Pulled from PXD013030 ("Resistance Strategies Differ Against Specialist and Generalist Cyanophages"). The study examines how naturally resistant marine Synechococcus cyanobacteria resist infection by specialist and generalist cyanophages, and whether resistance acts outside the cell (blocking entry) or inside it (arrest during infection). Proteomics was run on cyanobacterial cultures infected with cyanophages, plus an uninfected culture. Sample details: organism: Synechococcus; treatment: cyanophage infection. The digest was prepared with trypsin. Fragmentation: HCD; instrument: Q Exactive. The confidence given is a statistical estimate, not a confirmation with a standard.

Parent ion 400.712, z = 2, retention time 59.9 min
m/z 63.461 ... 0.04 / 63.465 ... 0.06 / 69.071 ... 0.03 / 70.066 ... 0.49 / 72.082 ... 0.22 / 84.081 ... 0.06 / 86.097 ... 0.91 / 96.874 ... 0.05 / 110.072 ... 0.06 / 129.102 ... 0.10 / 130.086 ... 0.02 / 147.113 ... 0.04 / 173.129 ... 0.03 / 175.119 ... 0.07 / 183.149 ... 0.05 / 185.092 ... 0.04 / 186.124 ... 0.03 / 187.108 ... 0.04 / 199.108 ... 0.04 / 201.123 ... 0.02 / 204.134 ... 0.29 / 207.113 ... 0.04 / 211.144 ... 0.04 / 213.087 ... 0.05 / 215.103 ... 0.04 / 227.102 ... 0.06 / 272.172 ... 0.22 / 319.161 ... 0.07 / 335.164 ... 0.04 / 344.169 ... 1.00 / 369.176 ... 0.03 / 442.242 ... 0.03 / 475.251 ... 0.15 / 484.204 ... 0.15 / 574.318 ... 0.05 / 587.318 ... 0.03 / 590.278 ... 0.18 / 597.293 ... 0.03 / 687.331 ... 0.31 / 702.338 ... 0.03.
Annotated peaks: imm. P = 70.066; imm. V = 72.082; imm. K-NH3 = 84.081; imm. L/I = 86.097; y1-H2O = 129.102; y1-NH3 = 130.086; y1 = 147.113; a2 = 183.149; int. PD-CO = 185.092; y2-H2O = 186.124; y2-NH3 = 187.108; y2 = 204.134; b2 = 211.144; int. PD = 213.087; int. VD = 215.103; y3 = 319.161; y7-H2O^2 = 335.164; y7^2 = 344.169; int. PDGV = 369.176; y5 = 475.251; int. PDGVD = 484.204; y6 = 590.278; b6 = 597.293; y7 = 687.331
Interpretation: IPDGVDGK
Confidence in the match: 99%
PTMs: none | Molecular formula: C34H57N9O13 | Calculated monoisotopic mass: 799.4076 Da | Share of listed intensity explained: 84% | Cleavages seen: 6 of 7 | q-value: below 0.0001 | Neutral mass: 799.409 Da | Residues whose order the peaks leave open: G4-V5